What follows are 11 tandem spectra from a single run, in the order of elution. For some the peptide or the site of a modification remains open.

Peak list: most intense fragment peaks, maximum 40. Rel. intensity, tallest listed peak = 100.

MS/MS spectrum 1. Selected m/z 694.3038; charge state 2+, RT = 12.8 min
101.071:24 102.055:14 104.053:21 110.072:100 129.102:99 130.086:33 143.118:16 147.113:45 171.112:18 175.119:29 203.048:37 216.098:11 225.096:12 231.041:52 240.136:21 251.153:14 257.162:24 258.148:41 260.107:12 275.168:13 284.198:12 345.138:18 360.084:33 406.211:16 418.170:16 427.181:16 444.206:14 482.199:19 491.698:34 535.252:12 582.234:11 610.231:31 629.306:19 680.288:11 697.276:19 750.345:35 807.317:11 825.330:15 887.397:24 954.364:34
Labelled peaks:
- y1 +K, 147.113
- y2 +Q, 275.168
- y3 +M, 406.211
- y4 +E, 535.252
- y6 +SQ, 750.345
- y7 +H, 887.397
- y7++, 444.206
- b7++, 427.181
- b8++ +E, 491.698
- y1-H2O, 129.102
- y1-NH3, 130.086
- y2-H2O, 257.162
- y2-NH3, 258.148
- b7-H2O++, 418.170
- int(SQ), 216.098
- int(HS), 225.096
- int(MQ), 260.107
- int(SQE), 345.138
- int(HSQE), 482.199
- Q immonium, 101.071
- E immonium, 102.055
- M immonium, 104.053
- H immonium, 110.072
Best match: M[Oxidation]E[Dehydrated]ELHSQEMQK (0.45); or M[Oxidation]EE[Dehydrated]LHSQEMQK (0.45)
The site of the modification is ambiguous.
Protein: Splicing factor, proline- and glutamine-rich (Sfpq, Q8VIJ6)

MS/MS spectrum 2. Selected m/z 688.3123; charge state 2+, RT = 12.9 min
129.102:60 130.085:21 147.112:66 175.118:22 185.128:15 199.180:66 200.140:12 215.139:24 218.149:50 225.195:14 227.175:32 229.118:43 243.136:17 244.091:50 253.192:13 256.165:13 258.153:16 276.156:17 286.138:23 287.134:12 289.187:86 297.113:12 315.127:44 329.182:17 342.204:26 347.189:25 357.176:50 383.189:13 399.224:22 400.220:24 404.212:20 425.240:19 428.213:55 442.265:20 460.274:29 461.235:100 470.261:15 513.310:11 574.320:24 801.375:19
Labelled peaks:
- y1 +K, 147.112
- y8, 801.375
- b2 +LE, 243.136
- b4 +GQ, 428.213
- y1-H2O, 129.102
- y1-NH3, 130.085
- a2, 215.139
- a4, 400.220
Best match: LEGQM[Oxidation]GED[Dehydrated]GNSIK (0.20); or LEGQM[Oxidation]GE[Dehydrated]DGNSIK (0.10); or LEGQM[Oxidation]GEDGNS[Dehydrated]IK (0.05)
The site of the modification is ambiguous.

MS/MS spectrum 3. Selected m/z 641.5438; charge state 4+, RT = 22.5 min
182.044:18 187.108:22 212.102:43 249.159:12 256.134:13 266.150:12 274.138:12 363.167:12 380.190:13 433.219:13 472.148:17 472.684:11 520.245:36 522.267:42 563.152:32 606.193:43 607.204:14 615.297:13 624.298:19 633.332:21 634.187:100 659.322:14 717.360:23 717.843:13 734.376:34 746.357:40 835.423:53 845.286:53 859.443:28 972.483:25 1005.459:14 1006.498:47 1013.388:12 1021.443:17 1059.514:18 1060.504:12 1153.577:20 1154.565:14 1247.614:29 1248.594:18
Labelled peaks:
- y5, 433.219
- y6 +S, 520.245
- y7 +I, 633.332
- y8 +T, 734.376
- y9 +T, 835.423
- y10 +H, 972.483
- y11 +S, 1059.514
- y13 +ST, 1247.614
- y13++, 624.298
- y15++ +SV, 717.360
- b5, 563.152
- b6 +A, 634.187
- b8 +PN, 845.286
- y13-H2O++, 615.297
- b10-H2O, 1013.388
- int(VS), 187.108
- int(PN), 212.102
- int(SVS), 274.138
Best match: M[Oxidation]SGE[Dehydrated]C[Carbamidomethyl]APNVSVSVSTSHTTISGGGSR (0.20); or M[Oxidation]S[Dehydrated]GEC[Carbamidomethyl]APNVSVSVSTSHTTISGGGSR (0.15)
The site of the modification is ambiguous.

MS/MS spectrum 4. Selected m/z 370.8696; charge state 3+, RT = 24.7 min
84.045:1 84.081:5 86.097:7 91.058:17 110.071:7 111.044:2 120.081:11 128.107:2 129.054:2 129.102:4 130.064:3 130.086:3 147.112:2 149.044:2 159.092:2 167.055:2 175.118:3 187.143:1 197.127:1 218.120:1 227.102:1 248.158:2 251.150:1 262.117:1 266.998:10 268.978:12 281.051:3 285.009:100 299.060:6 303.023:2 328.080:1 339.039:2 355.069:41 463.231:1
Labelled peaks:
- y1 +K, 147.112
- y2 +T, 248.158
- b2 +PE, 227.102
- b4 +VH, 463.231
- y1-H2O, 129.102
- y1-NH3, 130.086
- E-H2O immonium, 84.045
- K-NH3 immonium, 84.081
- L/I immonium, 86.097
- H immonium, 110.071
- W immonium, 159.092
Best match: PEVHLTWTK (0.60)

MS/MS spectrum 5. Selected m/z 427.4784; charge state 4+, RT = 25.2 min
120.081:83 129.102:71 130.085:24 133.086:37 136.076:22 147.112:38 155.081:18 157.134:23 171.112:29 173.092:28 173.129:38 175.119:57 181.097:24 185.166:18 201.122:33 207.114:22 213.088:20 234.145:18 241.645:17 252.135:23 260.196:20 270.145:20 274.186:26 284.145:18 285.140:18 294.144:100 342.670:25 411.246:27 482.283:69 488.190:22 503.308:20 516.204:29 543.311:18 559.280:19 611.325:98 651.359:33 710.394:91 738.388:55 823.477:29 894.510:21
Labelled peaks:
- y1 +R, 175.119
- y2 +V, 274.186
- y3 +H, 411.246
- y4 +A, 482.283
- y4++, 241.645
- y5 +E, 611.325
- y6 +V, 710.394
- y7 +L, 823.477
- y8 +A, 894.510
- int(PTA-H2O), 252.135
- int(PTA), 270.145
Best match: M[Oxidation]KE[Dehydrated]EVPTALVEAHVR (0.40); or M[Oxidation]KEE[Dehydrated]VPTALVEAHVR (0.40); or M[Oxidation]KEEVPT[Dehydrated]ALVEAHVR (0.10)
The site of the modification is ambiguous.
Protein: SWI/SNF complex subunit SMARCC2 (Smarcc2, Q6PDG5)

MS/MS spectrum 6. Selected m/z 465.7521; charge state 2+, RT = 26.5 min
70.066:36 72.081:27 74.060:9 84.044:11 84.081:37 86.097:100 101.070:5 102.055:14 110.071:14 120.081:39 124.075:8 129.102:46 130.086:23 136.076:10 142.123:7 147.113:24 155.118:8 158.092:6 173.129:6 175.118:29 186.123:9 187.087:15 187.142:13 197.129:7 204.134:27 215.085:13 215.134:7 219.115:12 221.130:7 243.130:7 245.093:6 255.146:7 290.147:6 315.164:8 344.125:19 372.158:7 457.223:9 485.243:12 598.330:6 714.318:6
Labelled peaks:
- y1 +K, 147.113
- y2 +G, 204.134
- b3 +M[Oxidation]LE[Dehydrated], 372.158
- b4 +I, 485.243
- b5 +L, 598.330
- y1-H2O, 129.102
- y1-NH3, 130.086
- y2-H2O, 186.123
- y3-H2O, 315.164
- b2-CH4SO, 197.129
- E-H2O immonium, 84.044
- K-NH3 immonium, 84.081
- L/I immonium, 86.097
- E immonium, 102.055
Best match: M[Oxidation]LE[Dehydrated]ILEGK (0.80); or M[Oxidation]LEILE[Dehydrated]GK (0.10)
The site of the modification is ambiguous.
Protein: Eukaryotic translation initiation factor 4 gamma 2 (Eif4g2, Q62448)

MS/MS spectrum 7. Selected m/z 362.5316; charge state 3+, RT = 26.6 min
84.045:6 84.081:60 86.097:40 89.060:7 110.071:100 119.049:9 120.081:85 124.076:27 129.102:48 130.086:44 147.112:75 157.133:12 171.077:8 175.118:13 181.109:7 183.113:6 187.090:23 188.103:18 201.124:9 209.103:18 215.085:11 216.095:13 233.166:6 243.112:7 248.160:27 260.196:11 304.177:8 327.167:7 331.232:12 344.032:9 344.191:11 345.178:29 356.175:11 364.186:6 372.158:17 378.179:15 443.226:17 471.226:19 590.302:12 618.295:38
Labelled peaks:
- y1 +K, 147.112
- y2 +I, 260.196
- y3 +A, 331.232
- b3 +M[Oxidation]LE[Dehydrated], 372.158
- b4 +V, 471.226
- b5 +F, 618.295
- b6++ +H, 378.179
- y1-H2O, 129.102
- y1-NH3, 130.086
- b2-H2O, 243.112
- a5, 590.302
- int(HA-CO), 181.109
- int(HA), 209.103
- K-NH3 immonium, 84.081
- L/I immonium, 86.097
- H immonium, 110.071
- F immonium, 120.081
Best match: M[Oxidation]LE[Dehydrated]VFHAIK (0.80)

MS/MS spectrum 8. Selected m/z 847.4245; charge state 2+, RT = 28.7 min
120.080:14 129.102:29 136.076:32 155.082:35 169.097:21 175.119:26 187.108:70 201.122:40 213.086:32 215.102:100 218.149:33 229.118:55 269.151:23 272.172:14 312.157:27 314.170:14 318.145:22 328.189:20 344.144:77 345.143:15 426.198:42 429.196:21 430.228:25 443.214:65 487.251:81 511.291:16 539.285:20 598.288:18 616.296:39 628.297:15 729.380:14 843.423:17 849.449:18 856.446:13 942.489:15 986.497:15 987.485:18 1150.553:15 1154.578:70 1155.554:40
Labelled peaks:
- y1 +R, 175.119
- y2 +P, 272.172
- y8, 987.485
- y9 +Y, 1150.553
- Y immonium, 136.076
Best match: LLPGYYMN[Deamidated]LNQNPR (0.10); or LLPGYYMNLN[Deamidated]QNPR (0.10); or LLPGYYMNLNQ[Deamidated]NPR (0.05); or LLPGYYMNLNQN[Deamidated]PR (0.05)
The site of the modification is ambiguous.

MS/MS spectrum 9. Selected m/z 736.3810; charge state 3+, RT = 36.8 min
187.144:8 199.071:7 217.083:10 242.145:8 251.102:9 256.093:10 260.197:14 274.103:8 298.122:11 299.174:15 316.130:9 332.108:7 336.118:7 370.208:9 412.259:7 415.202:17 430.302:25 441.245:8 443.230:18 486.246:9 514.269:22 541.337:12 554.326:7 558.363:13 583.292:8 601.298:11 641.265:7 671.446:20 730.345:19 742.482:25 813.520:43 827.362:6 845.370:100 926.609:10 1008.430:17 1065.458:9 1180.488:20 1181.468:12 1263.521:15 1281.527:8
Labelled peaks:
- y2 +LK, 260.197
- y3++ +L, 187.144
- y4 +G, 430.302
- y5 +Q, 558.363
- y6 +I, 671.446
- y7 +A, 742.482
- y8 +A, 813.520
- y9 +L, 926.609
- b4, 443.230
- b5 +A, 514.269
- b6 +S, 601.298
- b7 +E, 730.345
- b8 +D, 845.370
- b9 +Y, 1008.430
- b10 +G, 1065.458
- b11 +D, 1180.488
- b12 +T, 1281.527
- y5-NH3, 541.337
- b6-H2O, 583.292
- b8-H2O, 827.362
- b12-H2O, 1263.521
- int(SE-H2O), 199.071
- int(SE), 217.083
- int(GDT-H2O), 256.093
- int(GDT), 274.103
- int(SED), 332.108
- int(DYG), 336.118
- int(AIQG), 370.208
Best match: M[Oxidation]T[Dehydrated]LVASEDYGDTLAAIQGLLK (0.85)
Mods: oxidation on M1 and dehydration on T2; Chemical formula: C97H159N23O33S; Monoisotopic mass: 2206.1191 Da; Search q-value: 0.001; Protein: Spectrin alpha chain, non-erythrocytic 1 (Sptan1, P16546); Stretches of unproven order: M1-V4, L20-K21

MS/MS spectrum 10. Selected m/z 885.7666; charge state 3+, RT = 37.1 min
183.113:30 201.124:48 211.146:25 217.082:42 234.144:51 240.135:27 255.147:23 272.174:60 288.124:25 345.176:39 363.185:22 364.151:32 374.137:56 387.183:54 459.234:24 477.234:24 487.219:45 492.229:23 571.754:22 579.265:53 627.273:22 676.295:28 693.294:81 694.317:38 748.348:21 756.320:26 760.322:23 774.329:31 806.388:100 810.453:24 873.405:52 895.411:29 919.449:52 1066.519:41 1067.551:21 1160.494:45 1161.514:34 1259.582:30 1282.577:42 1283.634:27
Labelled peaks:
- y2 +SK, 234.144
- y3 +E, 363.185
- y4 +E, 492.229
- y5 +S, 579.265
- y6 +N, 693.294
- y7 +I, 806.388
- b2 +VT, 201.124
- b4 +GE, 387.183
- b7 +PEM[Oxidation], 760.322
- b8 +I, 873.405
- b11 +GTE, 1160.494
- b12 +V, 1259.582
- y3-H2O, 345.176
- b2-H2O, 183.113
- b3-H2O, 240.135
- int(SE), 217.082
- int(SEF), 364.151
- int(PEM[Oxidation]), 374.137
- int(ISEF), 477.234
- int(PEM[Oxidation]I), 487.219
Best match: VTGEPEM[Oxidation]IGTEVISEFLINSEESK at M+1 (0.99)
Mods: oxidation on M7; Chemical formula: C114H184N26O44S; Monoisotopic mass: 2653.2680 Da; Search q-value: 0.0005; Protein: Trafficking protein particle complex 8 (Trappc8, A0A286YCX6); Stretches of unproven order: V1-T2, G3-E4, P5-M7, G9-E11, I13-L17, S23-K24

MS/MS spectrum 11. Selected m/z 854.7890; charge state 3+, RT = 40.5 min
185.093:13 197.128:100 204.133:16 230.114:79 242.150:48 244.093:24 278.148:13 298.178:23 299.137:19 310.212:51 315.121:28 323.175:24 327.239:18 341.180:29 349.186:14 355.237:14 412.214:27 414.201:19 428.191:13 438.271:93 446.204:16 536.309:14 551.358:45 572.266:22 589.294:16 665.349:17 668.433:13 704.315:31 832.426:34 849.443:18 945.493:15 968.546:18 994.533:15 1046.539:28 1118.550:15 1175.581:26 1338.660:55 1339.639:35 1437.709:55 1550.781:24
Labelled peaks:
- y3++ +FLK, 204.133
- y4 +E, 536.309
- y5 +E, 665.349
- b2 +NE, 244.093
- b4 +AV, 414.201
- b9, 968.546
Best match: NEAVVKDVLLVAQGEM[Oxidation]ALEEFLK at M+1 (0.60)

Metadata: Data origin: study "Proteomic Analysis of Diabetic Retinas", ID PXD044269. The sample is from Mus musculus. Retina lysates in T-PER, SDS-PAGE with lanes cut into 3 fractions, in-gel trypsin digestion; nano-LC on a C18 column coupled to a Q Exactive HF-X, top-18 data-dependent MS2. Sample conditions: strain: C57BL/6J; material: retina; extract: global proteome (no glycan enrichment). Protease for the digest: trypsin. MS/MS fragmentation: HCD.